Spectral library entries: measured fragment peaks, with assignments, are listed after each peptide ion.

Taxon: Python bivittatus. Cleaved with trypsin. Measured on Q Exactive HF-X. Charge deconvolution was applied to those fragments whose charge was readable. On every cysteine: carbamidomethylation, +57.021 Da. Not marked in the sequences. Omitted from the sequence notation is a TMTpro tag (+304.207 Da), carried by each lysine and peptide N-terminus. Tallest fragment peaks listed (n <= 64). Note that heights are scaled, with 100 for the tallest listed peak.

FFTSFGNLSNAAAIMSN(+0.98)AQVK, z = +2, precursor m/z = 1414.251
[138.05:12] [155.07:5] [175.12:4] [186.08:3] [230.17:25] [233.18:5]
[300.48:4] [305.21:18] [tag ion] [388.29:4] [424.29:14] [a1] [433.27:3] [451.32:87] [y1]
[452.28:43] [b1] [550.39:32] [y2] [571.36:5] [a2] [599.35:24] [b2] [609.83:3] [661.42:6] [y3-NH3]
[672.41:7] [a3] [678.45:31] [y3] [701.40:9] [745.88:5] [749.48:100] [y4] [769.42:10] [b4-H2O]
[787.43:25] [b4] [818.51:4] [864.51:41] [y5] [906.50:4] [a5] [916.49:14] [b5-H2O] [933.53:4] [y6-H2O]
[934.50:10] [b5] [935.50:12] [b5 iso1] [951.54:42] [y6] [991.52:5] [b6] [992.52:6] [1069.54:4]
[1077.56:5] [a7] [1082.58:46] [y7] [1105.56:38] [b7] [1163.17:4] [1195.66:21] [y8] [1218.65:42] [b8]
[1266.70:15] [y9] [1305.68:13] [b9] [1337.74:13] [y10] [1397.72:3] [1399.79:22] [1408.78:10] [y11]
[1419.72:19] [b10] [1490.76:20] [b11] [1523.82:5] [1545.76:4] [1561.79:34] [b12] [1609.85:7] [y13]
[1617.81:4] [1632.83:20] [b13] [1745.92:25] [b14] [1877.96:5] [2080.02:5] [2437.06:4]
[2625.40:21] [2672.36:10] [2809.47:10] [2827.49:40] [p]
Probability: 0.99

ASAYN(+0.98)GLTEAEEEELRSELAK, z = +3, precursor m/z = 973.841
[110.07:2] [230.17:6] [232.18:1] [233.18:3] [305.21:5] [tag ion] [323.23:2]
[348.26:2] [a1] [376.25:6] [b1] [376.29:3] [388.29:2] [404.28:12] [451.32:9] [y1]
[463.28:2] [b2] [522.36:3] [y2] [534.32:3] [b3] [580.36:1] [588.37:1] [635.44:2] [y3]
[697.38:2] [b4] [784.49:4] [812.41:11] [b5] [851.52:2] [y5] [869.43:2] [b6] [897.57:3]
[982.52:2] [b7] [996.64:2] [1065.56:1] [b8-H2O] [1083.57:1] [b8] [1120.70:4] [y7] [1212.61:2] [b9]
[1249.74:2] [y8] [1371.68:4] [1374.69:2] [1378.79:3] [y9] [1395.69:1] [1507.83:2] [y10]
[1675.94:3] [1707.91:3] [y12] [1883.05:2] [1938.00:3] [y14] [1947.97:3] [1951.98:3]
[2069.00:1] [b16] [2108.11:15] [y16] [2223.13:2] [y17] [2285.08:2] [b18] [2386.19:2] [y18] [2452.27:2]
[2457.23:2] [y19] [2469.19:2] [b20] [2544.26:4] [y20] [2599.24:2] [2609.27:3] [2615.30:1]
[2687.34:2] [2690.35:3] [2695.41:3] [2759.38:26] [2763.39:42] [2791.55:4]
[2837.53:2] [2855.55:6] [2901.50:5] [2919.51:100] [p]
Probability: 0.99

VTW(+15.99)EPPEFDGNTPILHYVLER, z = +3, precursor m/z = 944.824
[110.07:46] [imm(H)] [120.08:6] [imm(F)] [169.13:3] [175.12:9] [y1] [183.15:4] [213.09:3]
[227.10:3] [230.17:4] [245.13:5] [246.16:21] [267.11:5] [300.12:9]
[305.21:4] [tag ion] [323.23:5] [324.16:6] [int EPP] [344.20:9] [361.18:8] [404.28:11] [b1]
[451.32:6] [505.33:11] [b2] [516.24:4] [516.31:4] [y4] [544.24:6] [567.31:5]
[586.25:6] [int PPEFD] [615.31:5] [643.31:6] [679.38:8] [y5] [682.34:21] [707.40:8] [b3]
[742.38:4] [763.36:4] [783.39:4] [808.45:6] [a4] [811.38:52] [816.43:19] [y6]
[834.40:8] [836.45:35] [b4] [920.44:22] [929.52:11] [y7] [948.44:100] [1012.51:4]
[1030.52:94] [1061.52:43] [1129.59:22] [1139.66:34] [y9] [1159.59:3] [b7] [1228.65:9]
[1240.71:5] [y10] [1273.60:5] [1360.63:5] [1375.72:5] [1411.77:6] [y12] [1472.78:15]
[1559.81:14] [1576.76:4] [1604.75:11] [1673.86:3] [y14] [1676.83:4] [1703.82:8]
[1771.89:30] [1900.97:4] [1980.00:5] [y17-NH3] [1997.01:13] [y17]
Probability: 0.90